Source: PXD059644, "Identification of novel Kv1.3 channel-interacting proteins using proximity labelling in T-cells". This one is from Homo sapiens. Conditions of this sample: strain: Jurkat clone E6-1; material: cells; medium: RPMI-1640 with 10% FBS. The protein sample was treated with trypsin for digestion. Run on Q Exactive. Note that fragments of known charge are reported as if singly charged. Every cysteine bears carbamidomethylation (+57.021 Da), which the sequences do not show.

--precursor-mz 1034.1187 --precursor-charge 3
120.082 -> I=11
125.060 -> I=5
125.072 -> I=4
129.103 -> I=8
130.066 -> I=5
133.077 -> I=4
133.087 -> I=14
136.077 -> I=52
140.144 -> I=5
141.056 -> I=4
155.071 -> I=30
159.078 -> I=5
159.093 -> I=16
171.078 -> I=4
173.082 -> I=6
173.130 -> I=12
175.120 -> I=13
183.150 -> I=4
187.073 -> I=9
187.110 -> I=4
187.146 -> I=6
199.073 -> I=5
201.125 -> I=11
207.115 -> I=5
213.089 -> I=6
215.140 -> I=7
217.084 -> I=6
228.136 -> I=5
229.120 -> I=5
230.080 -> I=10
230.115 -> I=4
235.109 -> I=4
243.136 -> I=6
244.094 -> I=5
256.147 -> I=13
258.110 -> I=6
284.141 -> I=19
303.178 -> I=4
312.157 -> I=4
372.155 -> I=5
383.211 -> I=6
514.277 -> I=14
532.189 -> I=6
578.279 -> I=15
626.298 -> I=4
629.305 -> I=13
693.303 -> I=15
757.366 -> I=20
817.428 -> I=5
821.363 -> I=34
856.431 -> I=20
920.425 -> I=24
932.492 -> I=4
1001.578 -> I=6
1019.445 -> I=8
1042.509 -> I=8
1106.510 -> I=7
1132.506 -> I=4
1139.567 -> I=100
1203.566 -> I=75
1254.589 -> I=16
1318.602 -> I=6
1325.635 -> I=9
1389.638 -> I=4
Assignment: DAANCWTSLLESEYAADPWVQDQM(ox)QR (prob. 99%)
PTMs: oxidation on M24 | Formula: C132H194N36O47S2 | Calculated monoisotopic mass: 3099.3339 Da | Error: +0.1 ppm | Matched intensity: 81% | Backbone bonds with an ion: 16 of 25 | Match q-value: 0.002 | Source protein: NudC domain-containing protein 2 (NUDCD2, Q8WVJ2) | Taxon: Homo sapiens | Neutral mass: 3099.334 Da | Order taken from the database: D1-A2, W6-L9, E11-A15, Q23-M24
Peak labels: 175.120 [y1+], 303.178 [y2+], 578.279 [y4+], 693.303 [y5+], 821.363 [y6+], 920.425 [y7+], 1106.510 [y8+], 1203.566 [y9+], 1318.602 [y10+], 1389.638 [y11+], 187.073 [b2+], 258.110 [b3+], 372.155 [b4+], 532.189 [b5+], 1019.445 [b9+], 1132.506 [b10+], 514.277 [y4-CH4SO+], 629.305 [y5-CH4SO+], 757.366 [y6-CH4SO+], 856.431 [y7-CH4SO+], 1042.509 [y8-CH4SO+], 1139.567 [y9-CH4SO+], 1254.589 [y10-CH4SO+], 1325.635 [y11-CH4SO+], 159.078 [a2+], 230.115 [a3+], 173.130 [int. SL-CO], 199.073 [int. ES-H2O], 201.125 [int. SL], 207.115 [int. YA-CO], 213.089 [int. DP], 215.140 [int. LE-CO], 217.084 [int. ES], 228.136 [int. VQ], 235.109 [int. YA], 243.136 [int. LE], 244.094 [int. QD], 256.147 [int. PW-CO], 284.141 [int. PW], 383.211 [int. PWV], 626.298 [int. PWVQD], 136.077 [Imm-Y], 159.093 [Imm-W]